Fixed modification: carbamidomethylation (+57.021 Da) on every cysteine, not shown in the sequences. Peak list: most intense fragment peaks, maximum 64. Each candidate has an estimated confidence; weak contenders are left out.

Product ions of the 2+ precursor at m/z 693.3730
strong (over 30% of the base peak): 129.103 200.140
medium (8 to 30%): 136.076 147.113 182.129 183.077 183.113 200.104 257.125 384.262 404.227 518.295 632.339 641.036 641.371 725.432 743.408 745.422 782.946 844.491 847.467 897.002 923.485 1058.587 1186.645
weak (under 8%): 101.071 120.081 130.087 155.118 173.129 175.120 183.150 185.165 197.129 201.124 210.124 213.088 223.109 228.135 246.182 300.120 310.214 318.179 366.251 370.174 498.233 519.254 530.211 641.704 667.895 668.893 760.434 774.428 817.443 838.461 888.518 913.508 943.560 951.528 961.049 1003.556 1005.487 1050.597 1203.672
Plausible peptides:
  AQGADVVIIDTAGR (99%)
Formula: C58H100N18O21
Monoisotopic mass: 1384.7310 Da
Precursor mass error: +0.3 ppm
Explained intensity: 23%
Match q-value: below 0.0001
Stretches of unproven order: A1-Q2, T11-G13
Peak identities: 101.071 Q immonium; 175.120 y1; 183.077 b2-NH3; 200.104 b2; 257.125 b3; 404.227 y4; 519.254 y5; 632.339 y6; 745.422 y7; 844.491 y8; 943.560 y9; 1058.587 y10; 1186.645 y12

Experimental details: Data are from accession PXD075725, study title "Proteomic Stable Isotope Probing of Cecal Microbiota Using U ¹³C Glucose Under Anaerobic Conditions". Recorded for this sample: organism: mouse cecal microbiota; treatment: 100% U-13C glucose labelling; medium: deoxygenated M9 medium with 0.3 g/L sodium thioglycolate; setting: anaerobic incubation. The digest was prepared with trypsin. Instrument and fragmentation method: Orbitrap Fusion Lumos, HCD.